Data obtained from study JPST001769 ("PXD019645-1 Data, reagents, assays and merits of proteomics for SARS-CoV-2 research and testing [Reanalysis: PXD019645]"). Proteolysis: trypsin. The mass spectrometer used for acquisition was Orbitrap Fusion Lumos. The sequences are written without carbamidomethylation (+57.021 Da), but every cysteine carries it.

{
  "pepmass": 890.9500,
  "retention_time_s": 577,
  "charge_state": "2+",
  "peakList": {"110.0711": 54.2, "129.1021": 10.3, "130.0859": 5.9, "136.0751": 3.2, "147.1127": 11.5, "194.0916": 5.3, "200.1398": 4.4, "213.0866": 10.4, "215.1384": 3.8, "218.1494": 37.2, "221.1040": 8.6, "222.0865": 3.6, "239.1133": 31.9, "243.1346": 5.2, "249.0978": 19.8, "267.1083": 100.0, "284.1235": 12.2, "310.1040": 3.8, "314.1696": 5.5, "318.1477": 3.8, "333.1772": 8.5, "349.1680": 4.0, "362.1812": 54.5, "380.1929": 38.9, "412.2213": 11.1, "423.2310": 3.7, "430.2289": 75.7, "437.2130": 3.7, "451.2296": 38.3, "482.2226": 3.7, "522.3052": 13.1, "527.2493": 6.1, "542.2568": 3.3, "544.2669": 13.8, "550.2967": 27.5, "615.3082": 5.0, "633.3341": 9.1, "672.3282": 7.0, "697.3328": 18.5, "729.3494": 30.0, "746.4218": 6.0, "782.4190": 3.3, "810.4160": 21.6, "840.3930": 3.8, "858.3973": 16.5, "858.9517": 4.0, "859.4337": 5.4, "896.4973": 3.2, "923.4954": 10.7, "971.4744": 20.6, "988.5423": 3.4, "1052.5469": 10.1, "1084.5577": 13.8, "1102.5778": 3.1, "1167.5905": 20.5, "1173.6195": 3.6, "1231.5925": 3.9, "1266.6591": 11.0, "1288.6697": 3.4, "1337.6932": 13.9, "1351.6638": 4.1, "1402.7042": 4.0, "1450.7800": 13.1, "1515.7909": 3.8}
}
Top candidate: HEIAVM(ox)LLEGGANPDAK (99%)
Modified residues: oxidation on M6 | Calculated monoisotopic mass: 1779.8825 Da | Explained intensity: 92%
Ions assigned:
- imm. H, 110.0711
- y1-18, 129.1021
- y1-17, 130.0859
- y1, 147.1127
- y2-18, 200.1398
- int. PD, 213.0866
- int. EI-28, 215.1384
- y2, 218.1494
- a2, 239.1133
- int. EI, 243.1346
- b2-18, 249.0978
- b2, 267.1083
- int. PDA, 284.1235
- int. EIA, 314.1696
- int. AVM(ox), 318.1477
- y3, 333.1772
- b3-18, 362.1812
- b3, 380.1929
- y4-18, 412.2213
- a4, 423.2310
- y4, 430.2289
- b4, 451.2296
- a5, 522.3052
- y5-17, 527.2493
- y5, 544.2669
- b5, 550.2967
- y6, 615.3082
- b6-64, 633.3341
- y7, 672.3282
- b6, 697.3328
- y8, 729.3494
- b7-64, 746.4218
- a7, 782.4190
- b7, 810.4160
- y9-18, 840.3930
- y9, 858.3973
- precursor-64(2+), 858.9517
- b8, 923.4954
- y10, 971.4744
- b9-64, 988.5423
- b9, 1052.5469
- y11, 1084.5577
- y12-64, 1167.5905
- b12-64, 1173.6195
- y12, 1231.5925
- y13-64, 1266.6591
- b13, 1351.6638
- y15-64, 1450.7800